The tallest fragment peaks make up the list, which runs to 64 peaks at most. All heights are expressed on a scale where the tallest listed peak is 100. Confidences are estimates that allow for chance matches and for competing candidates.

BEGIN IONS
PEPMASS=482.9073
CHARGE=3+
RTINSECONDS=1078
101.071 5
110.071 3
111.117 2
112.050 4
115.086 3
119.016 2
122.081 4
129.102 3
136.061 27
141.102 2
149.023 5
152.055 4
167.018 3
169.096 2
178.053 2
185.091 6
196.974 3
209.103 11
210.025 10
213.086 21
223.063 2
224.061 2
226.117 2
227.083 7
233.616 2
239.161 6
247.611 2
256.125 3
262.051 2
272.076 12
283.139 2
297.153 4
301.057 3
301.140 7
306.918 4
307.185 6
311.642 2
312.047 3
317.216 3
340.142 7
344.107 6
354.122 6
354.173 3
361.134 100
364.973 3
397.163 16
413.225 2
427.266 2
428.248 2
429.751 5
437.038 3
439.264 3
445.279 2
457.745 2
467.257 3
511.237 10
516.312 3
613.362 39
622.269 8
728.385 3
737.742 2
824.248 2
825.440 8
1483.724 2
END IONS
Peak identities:
m/z 317.22: y(3) +GLK
m/z 445.28: y(4) +Q
m/z 516.31: y(5) +A
m/z 613.36: y(6) +P
m/z 307.19: y(6)²⁺
m/z 728.39: y(7) +D
m/z 825.44: y(8) +P
m/z 413.23: y(8)²⁺
m/z 209.10: b(2) +AH
m/z 340.14: b(3) +M
m/z 397.16: b(4) +G
m/z 247.61: b(5)²⁺ +P
m/z 622.27: b(6) +Q
m/z 311.64: b(6)²⁺
m/z 129.10: y(1)-H2O
m/z 427.27: y(4)-H2O
m/z 428.25: y(4)-NH3
m/z 283.14: internal GPQ
m/z 297.15: internal PAQ
m/z 354.17: internal PAQG
m/z 467.26: internal PAQGL
m/z 101.07: immonium Q
m/z 110.07: immonium H
Call: AHMGPQPDPAQGLK (confident, 99%)
Mass error: -5.8 ppm
Share of listed intensity explained: 32%
Bond coverage: 10 of 13

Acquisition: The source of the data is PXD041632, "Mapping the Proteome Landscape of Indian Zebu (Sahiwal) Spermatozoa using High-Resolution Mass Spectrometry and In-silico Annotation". Sample origin: Bos taurus. Recorded for this sample: strain: Sahiwal; material: spermatozoa. Enzyme used for proteolysis: trypsin. Mass spectrometer used: maXis.